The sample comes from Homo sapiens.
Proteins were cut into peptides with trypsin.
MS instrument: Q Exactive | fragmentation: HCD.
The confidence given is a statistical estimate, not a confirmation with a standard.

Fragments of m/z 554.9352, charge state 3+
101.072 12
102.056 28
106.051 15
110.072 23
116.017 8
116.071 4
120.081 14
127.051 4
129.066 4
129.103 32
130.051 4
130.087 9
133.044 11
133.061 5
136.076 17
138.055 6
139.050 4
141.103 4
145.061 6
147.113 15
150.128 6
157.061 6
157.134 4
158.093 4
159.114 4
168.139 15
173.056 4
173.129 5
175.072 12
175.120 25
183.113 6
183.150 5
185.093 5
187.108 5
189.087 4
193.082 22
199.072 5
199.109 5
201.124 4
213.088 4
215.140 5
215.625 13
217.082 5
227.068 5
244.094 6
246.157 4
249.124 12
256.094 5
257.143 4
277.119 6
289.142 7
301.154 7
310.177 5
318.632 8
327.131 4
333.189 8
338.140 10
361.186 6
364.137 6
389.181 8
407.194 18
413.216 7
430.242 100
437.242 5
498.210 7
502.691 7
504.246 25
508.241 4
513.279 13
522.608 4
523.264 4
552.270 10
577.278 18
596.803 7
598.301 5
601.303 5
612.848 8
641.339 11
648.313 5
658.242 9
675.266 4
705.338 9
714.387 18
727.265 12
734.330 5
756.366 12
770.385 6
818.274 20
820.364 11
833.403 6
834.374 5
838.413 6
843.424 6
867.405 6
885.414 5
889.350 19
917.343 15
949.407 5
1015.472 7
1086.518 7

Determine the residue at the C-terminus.
Arginine [R].

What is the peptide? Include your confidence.
KYDPPLEDGAM[+15.9949]PSAR (99%)

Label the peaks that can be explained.
175.120 [y1] | 246.157 [y2] | 333.189 [y3] | 430.242 [y4] | 215.625 [y4 2+] | 577.278 [y5] | 289.142 [y5 2+] | 648.313 [y6] | 705.338 [y7] | 820.364 [y8] | 949.407 [y9] | 407.194 [b3] | 504.246 [b4] | 601.303 [b5] | 301.154 [b5 2+] | 714.387 [b6] | 843.424 [b7] | 1015.472 [b9] | 508.241 [b9 2+] | 1086.518 [b10] | 158.093 [y1-NH3] | 413.216 [y4-NH3] | 513.279 [y5-CH4SO] | 257.143 [y5-CH4SO 2+] | 641.339 [y7-CH4SO] | 756.366 [y8-CH4SO] | 885.414 [y9-CH4SO] | 389.181 [b3-H2O] | 244.094 [internal DGA] | 437.242 [internal PPLE] | 552.270 [internal PPLED] | 102.056 [Imm-E] | 136.076 [Imm-Y]

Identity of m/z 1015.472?
The ion observed at m/z 1015.472 is b9. It represents the first 9 residues (KYDPPLEDG), charge 1+.

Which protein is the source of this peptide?
F-actin-capping protein subunit beta (CAPZB, P47756), residues 78 to 92.

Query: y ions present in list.
y1, y2, y3, y4, y5, y6, y7, y8 and y9.